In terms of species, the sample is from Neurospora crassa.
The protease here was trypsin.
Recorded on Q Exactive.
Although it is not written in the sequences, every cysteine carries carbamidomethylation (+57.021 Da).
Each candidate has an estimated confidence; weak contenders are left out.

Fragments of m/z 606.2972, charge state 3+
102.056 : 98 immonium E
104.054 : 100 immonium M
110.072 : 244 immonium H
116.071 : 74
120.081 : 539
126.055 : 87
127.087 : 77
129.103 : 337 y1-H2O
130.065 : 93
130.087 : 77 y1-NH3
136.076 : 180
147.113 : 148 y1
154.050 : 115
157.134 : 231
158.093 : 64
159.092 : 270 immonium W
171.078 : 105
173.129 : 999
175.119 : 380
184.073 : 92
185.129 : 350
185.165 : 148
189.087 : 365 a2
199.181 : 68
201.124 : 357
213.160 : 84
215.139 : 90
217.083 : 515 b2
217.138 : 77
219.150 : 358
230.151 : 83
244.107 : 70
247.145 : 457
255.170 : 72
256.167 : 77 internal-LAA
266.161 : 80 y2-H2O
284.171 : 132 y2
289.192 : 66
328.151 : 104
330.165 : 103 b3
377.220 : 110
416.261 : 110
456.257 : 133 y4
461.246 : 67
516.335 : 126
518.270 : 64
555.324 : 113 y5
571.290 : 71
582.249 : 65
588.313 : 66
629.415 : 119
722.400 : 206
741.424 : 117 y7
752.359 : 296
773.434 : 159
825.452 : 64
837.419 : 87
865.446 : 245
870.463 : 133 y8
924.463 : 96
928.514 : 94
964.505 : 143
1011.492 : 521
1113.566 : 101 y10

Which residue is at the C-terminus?
Lysine, symbol K.

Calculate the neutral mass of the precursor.
1815.870 Da, which is the difference m/z − 1.00728 multiplied by 3.

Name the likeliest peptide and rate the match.
SELAAMTGWESVVTAHK (90%)

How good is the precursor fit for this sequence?
Since the calculated m/z is 606.3015, the error works out to -7.0 ppm.

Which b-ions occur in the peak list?
b2 and b3.

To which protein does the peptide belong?
WD repeat containing protein 36 (NCU07011, Q7S8D5), residues 511 to 527.